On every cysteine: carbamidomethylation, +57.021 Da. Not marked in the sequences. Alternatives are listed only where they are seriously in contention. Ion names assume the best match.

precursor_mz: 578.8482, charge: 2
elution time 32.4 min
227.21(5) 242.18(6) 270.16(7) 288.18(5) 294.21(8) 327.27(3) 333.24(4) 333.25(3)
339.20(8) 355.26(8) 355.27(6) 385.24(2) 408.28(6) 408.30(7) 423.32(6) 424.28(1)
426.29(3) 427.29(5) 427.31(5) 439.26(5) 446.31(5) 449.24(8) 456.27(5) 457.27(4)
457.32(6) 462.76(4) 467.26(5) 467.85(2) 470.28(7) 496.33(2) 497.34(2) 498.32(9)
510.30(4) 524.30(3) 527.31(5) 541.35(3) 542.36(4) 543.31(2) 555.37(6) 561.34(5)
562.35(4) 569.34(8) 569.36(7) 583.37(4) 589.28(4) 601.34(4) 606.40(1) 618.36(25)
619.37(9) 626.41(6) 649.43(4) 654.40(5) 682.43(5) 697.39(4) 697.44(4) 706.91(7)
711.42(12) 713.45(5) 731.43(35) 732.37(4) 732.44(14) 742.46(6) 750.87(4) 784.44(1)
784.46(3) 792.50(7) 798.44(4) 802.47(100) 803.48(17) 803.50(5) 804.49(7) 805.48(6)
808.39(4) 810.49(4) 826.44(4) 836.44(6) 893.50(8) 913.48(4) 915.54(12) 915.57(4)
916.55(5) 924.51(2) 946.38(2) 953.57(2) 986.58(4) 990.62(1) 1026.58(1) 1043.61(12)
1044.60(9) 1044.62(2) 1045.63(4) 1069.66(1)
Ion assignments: b3 at 242.18; a4 at 327.27; y3 at 333.24; b4 at 355.26; b5-H2O at 408.30; b5 at 426.29; y4 at 446.31; y9-H2O^2 at 449.24; y5 at 561.34; y6-NH3 at 601.34; y6 at 618.36; y6 13C at 619.37; b8 at 711.42; y7-H2O at 713.45; y7 at 731.43; y7 13C at 732.37; y8-H2O at 784.46; y8 at 802.47; y8 13C at 803.48; y9 at 915.54; y10 at 986.58; y11-NH3 at 1026.58; y11 at 1043.61; y11 13C at 1044.60
Best hit: IGAIAIGDLVKS [0.99]
PTMs: none; Chemical formula: C52H93N13O16; Theoretical neutral mass: 1155.6863 Da; Precursor mass error: -3.9 ppm; Intensity explained: 48%; Bond coverage: 9 of 11; Protein match: T-complex protein 1 subunit beta (CCT2, P78371); Specificity: one end was not made by the enzyme; Residues the ladder does not order: V10-S12

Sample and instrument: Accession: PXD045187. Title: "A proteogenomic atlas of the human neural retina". The sample analysed here came from Homo sapiens. Proteogenomic atlas of the healthy human neural retina, combining long-read RNA sequencing, whole-genome sequencing and shotgun proteomics to find novel transcript and protein isoforms. Neural retina from three donors without visual impairment was digested with several proteases to maximise coverage and searched against a custom database of predicted novel open reading frames. Sample details: material: neural retina; clinical group: healthy (no visual impairment). Proteins were proteolysed with chymotrypsin. Tandem mass spectra were obtained on timsTOF Pro 2. Fragment masses are of low resolution, good to about 0.5 m/z.